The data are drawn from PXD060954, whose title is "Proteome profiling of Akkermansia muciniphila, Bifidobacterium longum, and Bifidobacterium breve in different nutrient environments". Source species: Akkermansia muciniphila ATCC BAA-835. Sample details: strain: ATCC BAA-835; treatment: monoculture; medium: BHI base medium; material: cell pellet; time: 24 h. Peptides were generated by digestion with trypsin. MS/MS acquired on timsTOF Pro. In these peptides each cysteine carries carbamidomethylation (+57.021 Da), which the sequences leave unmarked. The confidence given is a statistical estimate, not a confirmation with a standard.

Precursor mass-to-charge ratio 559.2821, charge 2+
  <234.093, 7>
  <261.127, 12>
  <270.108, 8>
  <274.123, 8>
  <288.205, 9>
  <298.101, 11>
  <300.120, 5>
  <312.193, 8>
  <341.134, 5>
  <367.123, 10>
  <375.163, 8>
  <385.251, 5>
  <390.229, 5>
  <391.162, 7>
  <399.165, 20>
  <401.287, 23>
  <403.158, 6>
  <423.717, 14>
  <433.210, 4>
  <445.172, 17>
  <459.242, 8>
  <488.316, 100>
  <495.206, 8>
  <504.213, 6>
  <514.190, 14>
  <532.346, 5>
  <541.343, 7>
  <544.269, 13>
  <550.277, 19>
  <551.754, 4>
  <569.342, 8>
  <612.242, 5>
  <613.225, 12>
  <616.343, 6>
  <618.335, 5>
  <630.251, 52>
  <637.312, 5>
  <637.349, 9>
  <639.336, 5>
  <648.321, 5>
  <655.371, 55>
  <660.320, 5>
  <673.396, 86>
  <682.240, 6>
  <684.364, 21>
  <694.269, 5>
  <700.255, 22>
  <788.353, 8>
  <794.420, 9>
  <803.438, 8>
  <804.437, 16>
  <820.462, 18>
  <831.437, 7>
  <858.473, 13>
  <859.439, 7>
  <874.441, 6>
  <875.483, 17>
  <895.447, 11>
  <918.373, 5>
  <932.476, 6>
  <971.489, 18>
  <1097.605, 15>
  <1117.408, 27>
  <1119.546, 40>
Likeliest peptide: [Glu->pyro-Glu]-EGEFNASLLR
Probability: 65%
Runners-up: something unlisted [35%]
Observed mass: 1116.550 Da
Explained peaks:
288.205 y2+ +LR
401.287 y3+ +L
488.316 y4+ +S
673.396 y6+ +NA
820.462 y7+ +F
298.101 b3+ +[Glu->pyro-Glu]-EGE
445.172 b4+ +F
630.251 b6+ +NA
541.343 y5-H2O+
803.438 y7-NH3+
932.476 y8-NH3+
612.242 b6-H2O+
613.225 b6-NH3+
700.255 b7-NH3+
270.108 a3+
550.277 parent-H2O++
391.162 EFN internal